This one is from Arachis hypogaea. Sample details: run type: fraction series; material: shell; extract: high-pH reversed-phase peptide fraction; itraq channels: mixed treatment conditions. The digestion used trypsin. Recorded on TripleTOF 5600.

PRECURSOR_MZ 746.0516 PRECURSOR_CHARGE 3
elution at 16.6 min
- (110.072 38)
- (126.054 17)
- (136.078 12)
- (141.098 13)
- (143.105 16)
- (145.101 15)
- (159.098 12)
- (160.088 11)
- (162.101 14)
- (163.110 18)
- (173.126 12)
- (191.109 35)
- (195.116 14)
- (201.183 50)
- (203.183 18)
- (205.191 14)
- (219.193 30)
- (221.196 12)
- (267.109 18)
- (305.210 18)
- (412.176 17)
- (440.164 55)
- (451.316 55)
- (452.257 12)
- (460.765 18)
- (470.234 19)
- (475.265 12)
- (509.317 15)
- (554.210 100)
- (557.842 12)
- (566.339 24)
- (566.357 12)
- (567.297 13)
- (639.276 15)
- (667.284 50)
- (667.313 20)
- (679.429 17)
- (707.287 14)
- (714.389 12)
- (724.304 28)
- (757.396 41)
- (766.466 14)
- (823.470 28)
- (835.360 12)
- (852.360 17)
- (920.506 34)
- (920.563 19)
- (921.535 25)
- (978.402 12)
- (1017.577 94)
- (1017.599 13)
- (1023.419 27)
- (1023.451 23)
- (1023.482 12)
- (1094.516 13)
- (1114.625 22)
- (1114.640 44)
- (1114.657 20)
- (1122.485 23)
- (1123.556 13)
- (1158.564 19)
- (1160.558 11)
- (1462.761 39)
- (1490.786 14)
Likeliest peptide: [+42.0106]-MEHNLGQGNVPPPGSIDK[+304.2054]
Estimated confidence: 0.99
Error: +3.1 ppm; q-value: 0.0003; Order not shown by the fragments: M1-H3, G8-N9
Annotation:
- (110.072 38) = imm H
- (126.054 17) = n/a
- (136.078 12) = n/a
- (141.098 13) = n/a
- (143.105 16) = n/a
- (145.101 15) = n/a
- (159.098 12) = n/a
- (160.088 11) = n/a
- (162.101 14) = n/a
- (163.110 18) = n/a
- (173.126 12) = n/a
- (191.109 35) = n/a
- (195.116 14) = n/a
- (201.183 50) = n/a
- (203.183 18) = n/a
- (205.191 14) = n/a
- (219.193 30) = n/a
- (221.196 12) = n/a
- (267.109 18) = n/a
- (305.210 18) = tag ion
- (412.176 17) = n/a
- (440.164 55) = b3
- (451.316 55) = y1
- (452.257 12) = y6-NH3++
- (460.765 18) = y6++
- (470.234 19) = n/a
- (475.265 12) = n/a
- (509.317 15) = n/a
- (554.210 100) = b4
- (557.842 12) = n/a
- (566.339 24) = y2
- (566.357 12) = n/a
- (567.297 13) = n/a
- (639.276 15) = n/a
- (667.284 50) = b5
- (667.313 20) = n/a
- (679.429 17) = y3
- (707.287 14) = b6-NH3
- (714.389 12) = n/a
- (724.304 28) = b6
- (757.396 41) = n/a
- (766.466 14) = y4
- (823.470 28) = y5
- (835.360 12) = n/a
- (852.360 17) = b7
- (920.506 34) = n/a
- (920.563 19) = n/a
- (921.535 25) = n/a
- (978.402 12) = n/a
- (1017.577 94) = n/a
- (1017.599 13) = y7
- (1023.419 27) = b9
- (1023.451 23) = n/a
- (1023.482 12) = n/a
- (1094.516 13) = n/a
- (1114.625 22) = n/a
- (1114.640 44) = y8
- (1114.657 20) = n/a
- (1122.485 23) = b10
- (1123.556 13) = n/a
- (1158.564 19) = n/a
- (1160.558 11) = n/a
- (1462.761 39) = n/a
- (1490.786 14) = n/a